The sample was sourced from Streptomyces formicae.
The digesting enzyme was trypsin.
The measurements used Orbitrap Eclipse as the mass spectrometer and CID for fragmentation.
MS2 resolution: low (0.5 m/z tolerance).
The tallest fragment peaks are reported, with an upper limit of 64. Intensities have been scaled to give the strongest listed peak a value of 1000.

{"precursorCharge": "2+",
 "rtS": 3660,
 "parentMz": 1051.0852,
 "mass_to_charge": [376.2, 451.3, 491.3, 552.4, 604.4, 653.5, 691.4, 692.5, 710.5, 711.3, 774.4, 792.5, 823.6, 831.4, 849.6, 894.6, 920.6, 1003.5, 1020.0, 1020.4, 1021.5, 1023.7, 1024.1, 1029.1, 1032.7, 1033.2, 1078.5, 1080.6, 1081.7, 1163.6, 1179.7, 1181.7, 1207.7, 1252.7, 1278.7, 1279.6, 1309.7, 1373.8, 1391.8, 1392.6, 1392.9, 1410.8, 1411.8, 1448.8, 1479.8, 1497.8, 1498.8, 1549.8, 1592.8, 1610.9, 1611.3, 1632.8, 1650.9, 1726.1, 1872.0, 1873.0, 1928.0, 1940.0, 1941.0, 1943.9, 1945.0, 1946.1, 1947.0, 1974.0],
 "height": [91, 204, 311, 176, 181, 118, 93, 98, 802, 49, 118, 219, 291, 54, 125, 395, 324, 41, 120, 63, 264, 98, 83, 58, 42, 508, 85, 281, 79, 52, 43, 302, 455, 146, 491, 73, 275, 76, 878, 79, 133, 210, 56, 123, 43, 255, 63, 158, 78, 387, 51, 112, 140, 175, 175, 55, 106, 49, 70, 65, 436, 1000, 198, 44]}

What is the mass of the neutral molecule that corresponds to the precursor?
Computed: 2100.156 Da. Method: (m/z − 1.00728) × 2.

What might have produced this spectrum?
(tmtpro)-ADLSTGATGEAIGTTK(tmtpro) (confidence 0.99)

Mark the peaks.
1391.8,b(12)
710.5,y(4)
1278.7,b(11)
1207.7,b(10)
894.6,y(6)
1610.9,y(14)
920.6,b(7)
491.3,b(2)
1181.7,y(9)
823.6,y(5)
1080.6,y(8)
1309.7,y(11)
1021.5,b(8)
1497.8,y(13)
792.5,b(5)
1410.8,y(12)
451.3,y(1)
604.4,b(3)
552.4,y(2)
1726.1,y(15)
1549.8,b(14)
1252.7,y(10)
1650.9,b(15)
849.6,b(6)
1448.8,b(13)
653.5,y(3)
774.4,b(5)-H2O
1632.8,b(15)-H2O
692.5,y(4)-H2O
1023.7,y(7)
691.4,b(4)
376.2,b(1)
1078.5,b(9)
1081.7,y(8) iso1
1592.8,y(14)-H2O
1373.8,b(12)-H2O
1279.6,b(11) iso1
1498.8,y(13) iso1
1411.8,y(12) iso1
831.4,b(6)-H2O
1163.6,y(9)-H2O
711.3,y(4) iso1
1179.7,a(10)
1479.8,y(13)-H2O
1003.5,b(8)-H2O